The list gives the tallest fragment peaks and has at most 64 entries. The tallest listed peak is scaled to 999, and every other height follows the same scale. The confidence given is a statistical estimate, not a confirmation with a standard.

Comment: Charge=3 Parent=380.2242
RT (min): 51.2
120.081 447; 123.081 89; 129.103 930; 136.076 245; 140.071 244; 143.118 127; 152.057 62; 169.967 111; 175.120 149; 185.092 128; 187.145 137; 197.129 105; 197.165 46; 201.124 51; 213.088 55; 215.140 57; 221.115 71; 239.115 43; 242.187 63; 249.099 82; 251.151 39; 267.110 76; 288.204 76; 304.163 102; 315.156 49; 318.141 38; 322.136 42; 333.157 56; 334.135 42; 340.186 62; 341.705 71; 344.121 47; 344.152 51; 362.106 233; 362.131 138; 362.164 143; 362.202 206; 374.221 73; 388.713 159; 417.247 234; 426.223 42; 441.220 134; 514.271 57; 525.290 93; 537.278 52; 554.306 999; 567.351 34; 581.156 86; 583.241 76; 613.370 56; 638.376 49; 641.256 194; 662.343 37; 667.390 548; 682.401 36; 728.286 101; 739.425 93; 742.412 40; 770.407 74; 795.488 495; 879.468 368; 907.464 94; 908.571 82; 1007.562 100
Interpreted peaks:
mz,ion
213.088,b2-H2O+
288.204,y2+
374.221,prec-H2O+++
417.247,y3+
537.278,y4-NH3+
554.306,y4+
567.351,b5-H2O+
667.390,y5+
795.488,y6+
908.571,y7+
1007.562,b8+
Proposed peptide: ETLKIHERI
Assignment confidence: 99%
Mods: none
Elemental formula: C50H87N15O15
Calculated mass: 1137.6506 Da
Precursor mass error: +0.1 ppm
Stretches of unproven order: E1-T2

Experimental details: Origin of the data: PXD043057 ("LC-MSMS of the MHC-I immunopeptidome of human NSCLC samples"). Sample origin: Homo sapiens. Experimental condition: material: lung tumor tissue; clinical group: non-small cell lung carcinoma; extract: MHC class I immunoprecipitation (W6/32), eluted peptides. Digestion enzyme: none used. Analysis was carried out on orbitrap.